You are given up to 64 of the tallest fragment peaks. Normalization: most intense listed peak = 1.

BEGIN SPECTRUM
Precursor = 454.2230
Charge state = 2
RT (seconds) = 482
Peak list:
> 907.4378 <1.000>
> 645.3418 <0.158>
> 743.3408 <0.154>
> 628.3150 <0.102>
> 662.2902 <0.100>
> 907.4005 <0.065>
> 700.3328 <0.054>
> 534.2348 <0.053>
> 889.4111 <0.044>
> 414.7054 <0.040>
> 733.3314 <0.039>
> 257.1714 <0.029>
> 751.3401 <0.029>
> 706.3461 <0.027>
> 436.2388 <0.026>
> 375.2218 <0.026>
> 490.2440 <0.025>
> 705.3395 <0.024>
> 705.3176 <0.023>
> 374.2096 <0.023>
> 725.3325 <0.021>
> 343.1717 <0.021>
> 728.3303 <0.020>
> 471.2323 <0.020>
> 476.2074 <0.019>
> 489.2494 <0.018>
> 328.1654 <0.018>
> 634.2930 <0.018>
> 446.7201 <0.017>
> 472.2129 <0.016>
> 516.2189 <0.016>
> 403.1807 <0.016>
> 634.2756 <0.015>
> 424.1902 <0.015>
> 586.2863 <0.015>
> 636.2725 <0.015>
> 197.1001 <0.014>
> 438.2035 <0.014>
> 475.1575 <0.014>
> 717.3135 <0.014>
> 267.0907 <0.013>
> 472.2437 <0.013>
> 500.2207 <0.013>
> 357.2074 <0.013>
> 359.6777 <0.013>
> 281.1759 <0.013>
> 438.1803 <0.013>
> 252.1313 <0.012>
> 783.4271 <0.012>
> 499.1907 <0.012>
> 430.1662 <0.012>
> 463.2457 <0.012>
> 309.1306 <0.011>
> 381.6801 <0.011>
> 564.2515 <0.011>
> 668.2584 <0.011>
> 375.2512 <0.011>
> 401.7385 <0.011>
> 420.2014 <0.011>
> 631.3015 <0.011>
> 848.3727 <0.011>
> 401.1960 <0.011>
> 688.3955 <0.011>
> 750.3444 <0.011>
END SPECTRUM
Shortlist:
1. FDRDGAAR - 99%
Molecular formula: C37H58N14O13
Theoretical neutral mass: 906.4308 Da
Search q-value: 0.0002
Protein's organism: Caulobacter vibrioides
Neutral mass: 906.431 Da
Annotated peaks: y4 (374.2096), b3-H2O (401.1960), y5-H2O (471.2323), y5-NH3 (472.2129), y5 (489.2494), b4-H2O (516.2189), b4 (534.2348), y6-NH3 (628.3150), a6 (634.2930), y6 (645.3418), b6 (662.2902), a7 (705.3395), b7 (733.3314), y7-NH3 (743.3408), prec (907.4378)

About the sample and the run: Organism(s): Caulobacter vibrioides NA1000. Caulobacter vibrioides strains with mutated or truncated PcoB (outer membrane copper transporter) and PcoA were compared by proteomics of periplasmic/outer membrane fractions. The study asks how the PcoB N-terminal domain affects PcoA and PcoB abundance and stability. The sample: strain: NA1000; medium: PYE. The sample was digested using trypsin. Instrument = timsTOF Pro.